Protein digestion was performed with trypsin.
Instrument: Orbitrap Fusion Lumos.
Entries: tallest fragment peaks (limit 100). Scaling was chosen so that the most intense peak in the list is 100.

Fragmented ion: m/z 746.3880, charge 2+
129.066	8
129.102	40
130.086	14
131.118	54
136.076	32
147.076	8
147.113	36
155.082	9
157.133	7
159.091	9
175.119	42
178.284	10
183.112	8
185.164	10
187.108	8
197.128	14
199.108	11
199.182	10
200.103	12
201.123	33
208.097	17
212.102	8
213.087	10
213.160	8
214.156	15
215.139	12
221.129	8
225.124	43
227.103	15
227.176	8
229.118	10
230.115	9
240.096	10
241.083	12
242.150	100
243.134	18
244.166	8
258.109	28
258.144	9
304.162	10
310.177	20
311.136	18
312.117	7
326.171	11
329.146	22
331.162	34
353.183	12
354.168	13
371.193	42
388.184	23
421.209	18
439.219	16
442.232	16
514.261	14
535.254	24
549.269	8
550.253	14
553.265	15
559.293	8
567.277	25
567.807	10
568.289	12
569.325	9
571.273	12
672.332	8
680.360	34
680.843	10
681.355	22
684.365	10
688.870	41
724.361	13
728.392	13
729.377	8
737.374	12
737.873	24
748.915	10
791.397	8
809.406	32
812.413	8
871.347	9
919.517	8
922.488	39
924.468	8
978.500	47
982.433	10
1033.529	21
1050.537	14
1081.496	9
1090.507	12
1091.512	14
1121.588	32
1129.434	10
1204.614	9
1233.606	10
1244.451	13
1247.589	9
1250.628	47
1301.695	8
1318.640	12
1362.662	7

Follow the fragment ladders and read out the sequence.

The precursor at m/z 746.3880, charge 2+, has a neutral mass of 1490.761 Da.

From the C-terminus, the y series, with water plus one proton (19.018) as its origin:
y1 147.113: +128.095 = K
y2 310.177: +163.064 = Y
y3 439.219: +129.042 = E
y4 567.277: +128.058 = Q
y5 680.360: +113.083 = L/I
y6 809.406: +129.046 = E
y7 922.488: +113.082 = L/I
y8 1050.537: +128.049 = Q
y9 1121.588: +71.051 = A
y10 1250.628: +129.040 = E
MH+ - last y ion: 241.14 = perhaps L/I + Q (order unknown)

b series (read from the N-terminus; start 1.007, a proton):
b2 242.150: +241.143 = perhaps L/I + Q (order unknown)
b3 371.193: +129.043 = E
b4 442.232: +71.039 = A
b? 812.413: +370.181 = residues left unassigned

Reading, N- to C-terminus: (241.143 Da)EAQLELQEYK (unresolved stretches are given as masses). I and L are not distinguished.

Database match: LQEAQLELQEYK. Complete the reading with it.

LQ weighs 241.143, for the gap of 241.143.
Whole peptide: calculated 1490.762 Da, measured 1490.761.

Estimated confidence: confident, 99%
Labelled peaks: 147.113 = y(1); 310.177 = y(2); 439.219 = y(3); 567.277 = y(4); 680.360 = y(5); 809.406 = y(6); 922.488 = y(7); 1050.537 = y(8); 1121.588 = y(9); 1250.628 = y(10); 242.150 = b(2); 371.193 = b(3); 442.232 = b(4); 812.413 = b(7); 129.102 = y(1)-H2O; 130.086 = y(1)-NH3; 421.209 = y(3)-H2O; 549.269 = y(4)-H2O; 550.253 = y(4)-NH3; 791.397 = y(6)-H2O; 1033.529 = y(8)-NH3; 1233.606 = y(10)-NH3; 680.843 = y(11)-H2O^2+; 225.124 = b(2)-NH3; 353.183 = b(3)-H2O; 354.168 = b(3)-NH3; 553.265 = b(5)-NH3; 214.156 = a(2); 737.873 = prec-NH3^2+; 200.103 = internal AQ; 215.139 = internal LE-CO; 230.115 = internal QE-CO; 240.096 = internal QE-H2O; 243.134 = internal LE; 258.109 = internal QE; 311.136 = internal QEA-H2O; 329.146 = internal QEA; 136.076 = Y immonium